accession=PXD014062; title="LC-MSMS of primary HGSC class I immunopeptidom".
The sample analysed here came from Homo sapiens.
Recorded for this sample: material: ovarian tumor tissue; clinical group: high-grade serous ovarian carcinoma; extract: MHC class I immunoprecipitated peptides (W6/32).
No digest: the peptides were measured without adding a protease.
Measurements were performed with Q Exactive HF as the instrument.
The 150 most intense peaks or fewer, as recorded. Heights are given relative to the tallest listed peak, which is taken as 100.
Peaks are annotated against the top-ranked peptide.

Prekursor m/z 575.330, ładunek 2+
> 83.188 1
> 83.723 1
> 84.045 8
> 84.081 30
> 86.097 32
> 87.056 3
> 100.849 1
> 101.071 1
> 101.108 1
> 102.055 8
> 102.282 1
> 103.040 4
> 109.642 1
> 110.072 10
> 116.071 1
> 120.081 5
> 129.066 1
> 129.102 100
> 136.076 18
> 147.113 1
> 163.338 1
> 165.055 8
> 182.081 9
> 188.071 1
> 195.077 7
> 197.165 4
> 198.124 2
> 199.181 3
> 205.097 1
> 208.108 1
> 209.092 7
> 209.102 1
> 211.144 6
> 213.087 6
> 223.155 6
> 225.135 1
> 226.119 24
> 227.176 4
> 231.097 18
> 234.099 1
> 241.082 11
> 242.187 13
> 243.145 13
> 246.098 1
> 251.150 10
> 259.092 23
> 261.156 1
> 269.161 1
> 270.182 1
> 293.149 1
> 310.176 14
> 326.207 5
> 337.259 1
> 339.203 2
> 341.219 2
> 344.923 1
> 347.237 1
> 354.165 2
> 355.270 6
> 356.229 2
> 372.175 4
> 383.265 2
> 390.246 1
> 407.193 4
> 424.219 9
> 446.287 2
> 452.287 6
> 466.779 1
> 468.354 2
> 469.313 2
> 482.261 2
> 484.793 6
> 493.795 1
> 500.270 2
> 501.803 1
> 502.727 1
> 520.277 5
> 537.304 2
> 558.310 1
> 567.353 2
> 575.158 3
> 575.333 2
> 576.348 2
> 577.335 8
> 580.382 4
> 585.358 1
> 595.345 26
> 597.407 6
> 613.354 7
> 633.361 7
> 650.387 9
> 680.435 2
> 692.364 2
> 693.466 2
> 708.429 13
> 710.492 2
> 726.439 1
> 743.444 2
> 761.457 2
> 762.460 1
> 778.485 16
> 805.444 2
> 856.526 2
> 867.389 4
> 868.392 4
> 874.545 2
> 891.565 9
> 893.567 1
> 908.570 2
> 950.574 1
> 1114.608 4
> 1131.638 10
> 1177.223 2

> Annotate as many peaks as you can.
| m/z | ion |
|---|---|
| 182.08 | y1 +Y |
| 310.18 | y2 +K |
| 424.22 | y3 +N |
| 537.30 | y4 +I |
| 650.39 | y5 +L |
| 778.49 | y6 +K |
| 891.57 | y7 +L |
| 446.29 | y7++ |
| 259.09 | b2 +EE |
| 372.18 | b3 +L |
| 500.27 | b4 +K |
| 613.35 | b5 +L |
| 726.44 | b6 +I |
| 484.79 | b8++ +NK |
| 293.15 | y2-NH3 |
| 407.19 | y3-NH3 |
| 520.28 | y4-NH3 |
| 633.36 | y5-NH3 |
| 761.46 | y6-NH3 |
| 874.55 | y7-NH3 |
| 501.80 | y8-H2O++ |
| 241.08 | b2-H2O |
| 354.17 | b3-H2O |
| 482.26 | b4-H2O |
| 595.35 | b5-H2O |
| 708.43 | b6-H2O |
| 950.57 | b8-H2O |
| 102.06 | a1 |
| 231.10 | a2 |
| 585.36 | a5 |
| 575.33 | precursor++ |
| 199.18 | internal LI-CO |
| 227.18 | internal LI |
| 242.19 | internal LK |
| 243.15 | internal NK |
| 341.22 | internal LIN |
| 355.27 | internal LKL |
| 356.23 | internal INK |
| 468.35 | internal LKLI |
| 469.31 | internal KLIN |
| 84.05 | Imm-E-H2O |
| 84.08 | Imm-K-NH3 |
| 86.10 | Imm-L/I |
| 87.06 | Imm-N |
| 101.11 | Imm-K |
| 136.08 | Imm-Y |
| 762.46 | y6-NH3 isotope |

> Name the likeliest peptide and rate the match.
  EELKLINKY, probability 0.99

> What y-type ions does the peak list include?
y1, y2, y3, y4, y5, y6 and y7.

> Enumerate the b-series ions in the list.
b2, b3, b4, b5, b6 and b8.

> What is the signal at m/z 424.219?
m/z: 424.219 | Ion: y3 | Description: the last 3 residues (NKY), charge 1+

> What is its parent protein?
Cyclic nucleotide-gated channel alpha-1 (CNGA1, P29973), residues 228 to 236.